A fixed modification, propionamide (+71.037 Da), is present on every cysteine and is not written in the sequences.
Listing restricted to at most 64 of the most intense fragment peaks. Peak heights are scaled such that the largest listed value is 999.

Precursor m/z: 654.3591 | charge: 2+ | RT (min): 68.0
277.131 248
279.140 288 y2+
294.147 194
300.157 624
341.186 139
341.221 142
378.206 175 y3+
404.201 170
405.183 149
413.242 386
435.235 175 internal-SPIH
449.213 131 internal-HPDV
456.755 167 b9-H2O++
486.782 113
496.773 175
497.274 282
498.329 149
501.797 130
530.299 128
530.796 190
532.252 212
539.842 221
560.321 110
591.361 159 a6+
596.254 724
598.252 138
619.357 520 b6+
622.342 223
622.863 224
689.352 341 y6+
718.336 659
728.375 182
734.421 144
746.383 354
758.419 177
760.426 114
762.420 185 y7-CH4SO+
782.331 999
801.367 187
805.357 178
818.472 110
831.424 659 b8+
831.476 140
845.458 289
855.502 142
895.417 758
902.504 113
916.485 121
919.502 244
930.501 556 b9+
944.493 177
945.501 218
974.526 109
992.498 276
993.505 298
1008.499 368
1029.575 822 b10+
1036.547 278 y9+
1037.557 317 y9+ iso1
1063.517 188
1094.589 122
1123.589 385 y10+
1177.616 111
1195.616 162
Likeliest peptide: LASPIHPDVVM[+15.9949]L (confidence 0.99)
Calculated monoisotopic mass: 1306.6955 Da
Precursor mass error: +6.2 ppm
Intensity explained: 30%
Cleavages seen: 6 of 11
Protein: Excitatory amino acid transporter 2 (SLC1A2, P43004)
Species: Homo sapiens
Order not fixed by the main ion series: L1-A2, P4-H6, P7-D8, M11-L12

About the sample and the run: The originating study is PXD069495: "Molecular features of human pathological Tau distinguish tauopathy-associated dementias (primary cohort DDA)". Organism of origin: Homo sapiens. Recorded for this sample: material: cerebral cortex; clinical group: chronic traumatic encephalopathy; extract: sarkosyl-insoluble fraction. Digestion enzyme: trypsin. The mass spectrometer was timsTOF Pro.